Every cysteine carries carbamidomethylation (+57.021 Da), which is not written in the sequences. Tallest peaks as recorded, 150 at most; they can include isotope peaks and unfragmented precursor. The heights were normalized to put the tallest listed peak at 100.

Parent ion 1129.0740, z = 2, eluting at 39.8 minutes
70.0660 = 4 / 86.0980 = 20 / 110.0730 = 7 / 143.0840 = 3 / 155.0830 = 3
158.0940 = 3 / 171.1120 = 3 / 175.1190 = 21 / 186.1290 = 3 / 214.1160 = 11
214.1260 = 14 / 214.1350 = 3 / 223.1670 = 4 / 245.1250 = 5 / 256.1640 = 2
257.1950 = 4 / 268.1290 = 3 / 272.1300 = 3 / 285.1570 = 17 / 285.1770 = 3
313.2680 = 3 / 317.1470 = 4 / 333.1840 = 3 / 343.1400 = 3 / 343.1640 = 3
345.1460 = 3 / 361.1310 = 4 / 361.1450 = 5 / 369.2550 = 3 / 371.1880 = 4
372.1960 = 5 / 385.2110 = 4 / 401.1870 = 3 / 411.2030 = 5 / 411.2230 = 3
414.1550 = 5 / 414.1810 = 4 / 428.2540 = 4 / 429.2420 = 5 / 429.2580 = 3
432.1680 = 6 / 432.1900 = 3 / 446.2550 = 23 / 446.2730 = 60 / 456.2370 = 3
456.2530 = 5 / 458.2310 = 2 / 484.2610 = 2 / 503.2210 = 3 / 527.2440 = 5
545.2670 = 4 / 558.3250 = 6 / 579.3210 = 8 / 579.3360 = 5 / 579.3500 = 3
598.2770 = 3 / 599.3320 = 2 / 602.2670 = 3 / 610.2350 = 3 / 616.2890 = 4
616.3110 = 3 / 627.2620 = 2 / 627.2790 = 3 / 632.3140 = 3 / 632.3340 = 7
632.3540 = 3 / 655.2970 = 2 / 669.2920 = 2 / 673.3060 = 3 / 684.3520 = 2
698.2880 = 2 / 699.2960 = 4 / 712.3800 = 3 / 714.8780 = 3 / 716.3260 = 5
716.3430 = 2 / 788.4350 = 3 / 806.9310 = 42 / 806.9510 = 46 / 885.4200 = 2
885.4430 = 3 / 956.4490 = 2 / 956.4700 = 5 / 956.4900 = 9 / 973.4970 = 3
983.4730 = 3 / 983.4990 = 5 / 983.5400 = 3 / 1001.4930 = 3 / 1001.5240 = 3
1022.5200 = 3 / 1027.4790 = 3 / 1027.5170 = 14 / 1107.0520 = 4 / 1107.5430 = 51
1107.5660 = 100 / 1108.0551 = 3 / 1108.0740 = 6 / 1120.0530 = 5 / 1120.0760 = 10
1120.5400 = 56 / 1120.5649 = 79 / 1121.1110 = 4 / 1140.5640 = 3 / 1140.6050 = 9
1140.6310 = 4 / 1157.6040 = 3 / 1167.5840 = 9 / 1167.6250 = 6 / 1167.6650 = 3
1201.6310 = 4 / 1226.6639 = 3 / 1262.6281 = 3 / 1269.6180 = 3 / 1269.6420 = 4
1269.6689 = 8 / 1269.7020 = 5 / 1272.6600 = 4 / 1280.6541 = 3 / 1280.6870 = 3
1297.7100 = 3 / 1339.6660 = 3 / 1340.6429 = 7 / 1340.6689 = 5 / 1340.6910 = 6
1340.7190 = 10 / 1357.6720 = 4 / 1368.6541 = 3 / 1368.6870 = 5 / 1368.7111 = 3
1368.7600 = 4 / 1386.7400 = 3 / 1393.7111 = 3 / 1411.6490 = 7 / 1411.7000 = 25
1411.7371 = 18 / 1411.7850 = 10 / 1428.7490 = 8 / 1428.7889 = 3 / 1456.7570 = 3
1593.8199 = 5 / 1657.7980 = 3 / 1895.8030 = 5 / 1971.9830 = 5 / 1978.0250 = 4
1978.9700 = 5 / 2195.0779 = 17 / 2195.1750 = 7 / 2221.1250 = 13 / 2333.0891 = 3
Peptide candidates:
1. [Carbamyl]-GLASGTDAIAAELAANRADLASR: uncertain
Fragment matches: imm. L/I (86.0980); y1-NH3 (158.0940); y1 (175.1190); b2 (214.1160); y2-NH3 (245.1250); internal AIA (256.1640); b3 (285.1570); internal ASGT (317.1470); y3 (333.1840); b5-H2O (411.2030); y4-H2O (428.2540); y4-NH3 (429.2420); y4 (446.2730); internal RADL (456.2530); y11++ (579.3210); b7-H2O (627.2790); y6 (632.3340); y14++ (714.8780); b8 (716.3260); y7 (788.4350); y16++ (806.9510); y8-NH3 (885.4430); y9-NH3 (956.4900); y9 (973.4970); y21++ (1022.5200); y10-NH3 (1027.5170); prec-H2O++ (1120.0760); prec-NH3++ (1120.5649); y11-NH3 (1140.6050); y12-NH3 (1269.6420); y13-NH3 (1340.6910); y14-NH3 (1411.7371); y14 (1428.7490); b21-H2O (1978.0250); b21-NH3 (1978.9700)

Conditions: This sample is of Streptomyces globisporus origin. Experimental condition: material: mycelium; setting: rhizosphere isolate of wild medicinal plants; medium: ISP-4 broth; time: 3 days growth; extract: intracellular proteins, tryptic digest. The sample was digested using trypsin. Acquisition instrument: TripleTOF 5600.